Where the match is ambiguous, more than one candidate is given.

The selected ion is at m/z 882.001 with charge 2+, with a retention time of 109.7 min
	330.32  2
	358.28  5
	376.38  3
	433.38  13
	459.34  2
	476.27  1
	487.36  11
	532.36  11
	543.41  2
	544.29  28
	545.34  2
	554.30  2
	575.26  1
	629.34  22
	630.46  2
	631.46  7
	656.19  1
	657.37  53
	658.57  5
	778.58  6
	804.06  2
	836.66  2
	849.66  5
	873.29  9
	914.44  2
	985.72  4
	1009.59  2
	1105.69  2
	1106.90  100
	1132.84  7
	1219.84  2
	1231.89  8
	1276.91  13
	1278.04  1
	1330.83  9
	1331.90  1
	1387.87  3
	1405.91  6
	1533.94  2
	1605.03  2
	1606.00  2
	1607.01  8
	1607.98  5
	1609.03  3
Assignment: [TMT6plex]-QEGIPC[Carbamidomethyl]AFVVGK[TMT6plex] (0.99)
Monoisotopic mass: 1761.9853 Da
Intensity explained: 87%
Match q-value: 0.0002
Protein: Thiol-disulfide oxidoreductase ResA (PAPYR_6216, A0ABQ8UIR7)
Organism: Paratrimastix pyriformis
Observed mass: 1761.987 Da
Annotation: 376.38 -> y1; 433.38 -> y2; 532.36 -> y3; 631.46 -> y4; 778.58 -> y5; 849.66 -> y6; 1106.90 -> y8; 1276.91 -> y10; 1405.91 -> y11; 487.36 -> b2; 544.29 -> b3; 657.37 -> b4; 914.44 -> b6; 985.72 -> b7; 1132.84 -> b8; 1231.89 -> b9; 1330.83 -> b10; 330.32 -> a1; 459.34 -> a2; 629.34 -> a4; 873.29 -> p-H2O 2+; 545.34 -> b3 isotope; 658.57 -> b4 isotope; 1278.04 -> y10 isotope; 1331.90 -> b10 isotope

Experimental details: The origin of the sample is Paratrimastix pyriformis. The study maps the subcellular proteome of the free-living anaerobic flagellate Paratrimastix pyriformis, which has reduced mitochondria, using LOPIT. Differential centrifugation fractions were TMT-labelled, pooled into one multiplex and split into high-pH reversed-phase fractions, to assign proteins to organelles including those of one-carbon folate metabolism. Experimental condition: material: cells; tmt channels: differential centrifugation subcellular fractions (LOPIT). Protein cleavage by trypsin. The fragmentation method was CID, and the measurements were made on Orbitrap Fusion. Expect fragment mass errors of up to 0.5 m/z.